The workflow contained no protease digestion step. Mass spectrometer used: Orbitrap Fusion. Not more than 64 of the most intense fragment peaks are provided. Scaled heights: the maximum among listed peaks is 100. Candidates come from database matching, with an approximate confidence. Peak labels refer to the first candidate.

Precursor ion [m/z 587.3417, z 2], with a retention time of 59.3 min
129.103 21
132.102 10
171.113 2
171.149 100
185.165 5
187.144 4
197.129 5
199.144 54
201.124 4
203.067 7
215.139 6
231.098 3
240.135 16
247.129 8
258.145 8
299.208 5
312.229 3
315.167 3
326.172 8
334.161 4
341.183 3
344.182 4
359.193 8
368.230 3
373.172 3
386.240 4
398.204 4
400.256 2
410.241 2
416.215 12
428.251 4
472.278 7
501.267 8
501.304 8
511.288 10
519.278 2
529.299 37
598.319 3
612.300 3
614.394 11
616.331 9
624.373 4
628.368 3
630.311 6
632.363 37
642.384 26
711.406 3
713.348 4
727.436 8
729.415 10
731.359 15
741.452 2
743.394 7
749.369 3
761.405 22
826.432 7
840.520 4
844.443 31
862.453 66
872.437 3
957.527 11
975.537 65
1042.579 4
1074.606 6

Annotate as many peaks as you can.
{"171.15": "a2", "862.45": "y8", "975.54": "y9", "199.14": "b2", "632.36": "y6", "529.30": "y10-NH3++", "844.44": "y8-H2O", "761.41": "y7", "240.14": "int EK-H2O", "416.22": "int TEKG", "957.53": "y9-H2O", "132.10": "y1", "258.15": "int EK", "326.17": "int ITE-H2O", "359.19": "int TEK", "247.13": "y2", "727.44": "b7", "472.28": "int ITEK", "203.07": "int SD", "743.39": "y7-H2O", "215.14": "int IT", "1074.61": "y10", "197.13": "int IT-H2O", "299.21": "int KGI", "334.16": "y3", "201.12": "int IS", "428.25": "int EKGI", "187.14": "int IT-CO", "386.24": "int KGIS", "1042.58": "b10", "840.52": "b8", "344.18": "int ITE", "231.10": "int TE", "315.17": "int EKG", "312.23": "b3", "341.18": "int TEK-H2O", "373.17": "int GISD", "171.11": "int GI"}

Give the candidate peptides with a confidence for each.
VVITEKGISDL
Probability: 99%